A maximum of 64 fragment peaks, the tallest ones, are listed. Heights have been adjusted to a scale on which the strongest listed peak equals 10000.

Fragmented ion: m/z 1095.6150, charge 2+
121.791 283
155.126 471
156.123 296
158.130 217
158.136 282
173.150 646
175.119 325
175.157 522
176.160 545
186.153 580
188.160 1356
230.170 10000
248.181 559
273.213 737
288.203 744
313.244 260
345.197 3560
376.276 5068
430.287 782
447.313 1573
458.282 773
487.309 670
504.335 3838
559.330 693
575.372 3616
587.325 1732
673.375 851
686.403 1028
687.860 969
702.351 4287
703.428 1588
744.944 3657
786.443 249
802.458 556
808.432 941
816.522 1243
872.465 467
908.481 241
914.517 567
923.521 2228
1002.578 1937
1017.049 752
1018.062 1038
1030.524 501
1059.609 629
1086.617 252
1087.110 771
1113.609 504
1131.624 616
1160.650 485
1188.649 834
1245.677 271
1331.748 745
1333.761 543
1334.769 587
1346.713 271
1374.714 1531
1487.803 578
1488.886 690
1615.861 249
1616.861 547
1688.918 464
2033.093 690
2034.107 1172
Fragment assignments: 376.276 is y1 +K[TMT6plex]; 447.313 is y2 +A; 504.335 is y3 +G; 575.372 is y4 +A; 703.428 is y5 +Q; 816.522 is y6 +I; 1002.578 is y8 +GE; 1131.624 is y9 +E; 1488.886 is y10 +K[TMT6plex]; 744.944 is y10^2; 802.458 is y11^2 +D; 923.521 is y13^2 +LE; 345.197 is b1 +[TMT6plex]-D; 458.282 is b2 +L; 587.325 is b3 +E; 702.351 is b4 +D; 1059.609 is b5 +K[TMT6plex]; 1188.649 is b6 +E; 1245.677 is b7 +G; 1374.714 is b8 +E; 687.860 is b8^2; 1487.803 is b9 +I; 1615.861 is b10 +Q; 808.432 is b10^2; 872.465 is b12^2 +AG; 487.309 is y3-NH3; 686.403 is y5-NH3; 1113.609 is y9-H2O; 914.517 is y13-H2O^2; 430.287 is a2; 559.330 is a3; 1160.650 is a6; 1346.713 is a8; 1086.617 is prec-H2O^2; 1087.110 is prec-NH3^2; 673.375 is int K[TMT6plex]EGE; 230.170 is cleaved tag
Suggested sequence: [TMT6plex]-DLEDK[TMT6plex]EGEIQAGAK[TMT6plex] (confidence 0.99)
Mods: a TMT 6/10/11-plex tag on the N-terminus, a TMT 6/10/11-plex tag on K5 and a TMT 6/10/11-plex tag on K14; Molecular formula: C86[13C]12H163N20[15N]3O32; Monoisotopic mass: 2189.2148 Da; Error: +0.3 ppm; Matched intensity: 80%; Backbone bonds with an ion: 13 of 13; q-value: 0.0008; Residues whose order the peaks leave open: none

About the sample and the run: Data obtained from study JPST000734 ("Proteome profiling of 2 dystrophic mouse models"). The analysed material came from Mus musculus. Recorded for this sample: strain: C57BL/6 background; material: tibialis anterior muscle; health: mixed: healthy and Duchenne muscular dystrophy models; multiplexed genotypes: wild type, mdx, mdx52 (3 mice each); fraction: IEF fraction 28. The sample was digested using trypsin. Fragmentation by HCD; spectra measured on Q Exactive.